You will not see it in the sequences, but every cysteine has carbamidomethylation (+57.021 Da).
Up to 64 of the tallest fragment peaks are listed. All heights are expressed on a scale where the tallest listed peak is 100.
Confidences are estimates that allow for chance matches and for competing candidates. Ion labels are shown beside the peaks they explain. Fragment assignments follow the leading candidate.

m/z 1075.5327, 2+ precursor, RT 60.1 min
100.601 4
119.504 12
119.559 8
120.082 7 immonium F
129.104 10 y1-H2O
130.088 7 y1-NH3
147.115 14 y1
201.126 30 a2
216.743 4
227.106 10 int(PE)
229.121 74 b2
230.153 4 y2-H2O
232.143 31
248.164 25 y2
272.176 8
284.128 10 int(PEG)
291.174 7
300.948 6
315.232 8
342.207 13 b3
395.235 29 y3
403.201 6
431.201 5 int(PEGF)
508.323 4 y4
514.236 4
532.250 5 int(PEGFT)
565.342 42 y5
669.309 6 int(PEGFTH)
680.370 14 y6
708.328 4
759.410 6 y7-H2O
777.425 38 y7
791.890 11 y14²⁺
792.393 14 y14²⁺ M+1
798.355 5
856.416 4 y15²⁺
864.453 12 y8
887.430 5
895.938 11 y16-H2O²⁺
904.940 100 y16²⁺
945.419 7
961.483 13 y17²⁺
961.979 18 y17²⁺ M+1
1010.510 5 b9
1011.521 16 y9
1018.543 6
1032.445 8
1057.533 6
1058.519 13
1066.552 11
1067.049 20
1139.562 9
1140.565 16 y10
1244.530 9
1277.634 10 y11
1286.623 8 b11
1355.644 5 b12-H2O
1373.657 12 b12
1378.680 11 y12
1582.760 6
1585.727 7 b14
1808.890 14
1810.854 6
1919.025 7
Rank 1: DLLPEGFTHEFSPN(+0.98)GIFTK - good, 90%
Modifications: deamidation on N14
Error: +6.5 ppm
Cleavages seen: 16 of 18
Observed mass: 2149.051 Da
Order not shown by the fragments: D1-L2, G6-F7

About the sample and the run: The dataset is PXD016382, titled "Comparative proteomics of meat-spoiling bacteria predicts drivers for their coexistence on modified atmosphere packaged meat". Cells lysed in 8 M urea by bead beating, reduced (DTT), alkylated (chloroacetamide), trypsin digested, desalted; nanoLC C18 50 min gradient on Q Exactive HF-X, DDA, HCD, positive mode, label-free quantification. The proteins underwent trypsin digestion. These are HCD spectra acquired on Q Exactive HF-X.